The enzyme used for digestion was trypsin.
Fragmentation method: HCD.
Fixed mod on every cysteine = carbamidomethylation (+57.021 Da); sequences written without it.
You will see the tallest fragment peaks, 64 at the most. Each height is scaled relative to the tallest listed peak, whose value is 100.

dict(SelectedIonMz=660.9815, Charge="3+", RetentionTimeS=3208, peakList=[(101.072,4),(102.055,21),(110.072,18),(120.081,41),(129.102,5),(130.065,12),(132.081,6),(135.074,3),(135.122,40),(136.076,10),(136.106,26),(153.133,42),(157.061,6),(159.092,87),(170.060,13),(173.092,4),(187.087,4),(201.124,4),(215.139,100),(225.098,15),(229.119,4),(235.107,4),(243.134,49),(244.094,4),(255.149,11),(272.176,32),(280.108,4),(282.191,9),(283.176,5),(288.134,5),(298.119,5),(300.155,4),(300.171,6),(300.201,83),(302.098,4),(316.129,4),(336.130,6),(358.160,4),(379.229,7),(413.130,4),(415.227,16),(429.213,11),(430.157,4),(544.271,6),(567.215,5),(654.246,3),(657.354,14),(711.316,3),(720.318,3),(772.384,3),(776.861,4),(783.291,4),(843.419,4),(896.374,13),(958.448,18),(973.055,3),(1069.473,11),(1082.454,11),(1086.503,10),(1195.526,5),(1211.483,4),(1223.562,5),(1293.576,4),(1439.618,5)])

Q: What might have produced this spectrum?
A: IEWLESHQDADIEDFK(+6), firm, 99%

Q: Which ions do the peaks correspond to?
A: 153.133 -> y1; 300.201 -> y2; 415.227 -> y3; 544.271 -> y4; 657.354 -> y5; 772.384 -> y6; 843.419 -> y7; 958.448 -> y8; 1086.503 -> y9; 1223.562 -> y10; 720.318 -> y12++; 776.861 -> y13++; 243.134 -> b2; 429.213 -> b3; 135.122 -> y1-H2O; 136.106 -> y1-NH3; 282.191 -> y2-H2O; 283.176 -> y2-NH3; 1069.473 -> y9-NH3; 1293.576 -> y11-NH3; 711.316 -> y12-H2O++; 215.139 -> a2; 201.124 -> DI-CO internal; 225.098 -> SH internal; 229.119 -> DI internal; 244.094 -> QD internal; 272.176 -> WL-CO internal; 288.134 -> EW-CO internal; 298.119 -> EW-H2O internal; 300.155 -> ADI internal; 300.171 -> WL internal; 302.098 -> DAD internal; 316.129 -> EW internal; 358.160 -> DIE internal; 430.157 -> QDAD internal; 101.072 -> imm(Q); 102.055 -> imm(E); 110.072 -> imm(H); 120.081 -> imm(F); 159.092 -> imm(W)

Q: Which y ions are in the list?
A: y1, y2, y3, y4, y5, y6, y7, y8, y9, y10, y12 and y13.

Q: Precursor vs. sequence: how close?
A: The calculated value is m/z 660.9809, and the resulting error is +0.9 ppm.

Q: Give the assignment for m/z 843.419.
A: The ion at m/z 843.419 is y7, corresponding to the last 7 residues (ADIEDFK), charge 1+.

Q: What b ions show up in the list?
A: b2 and b3.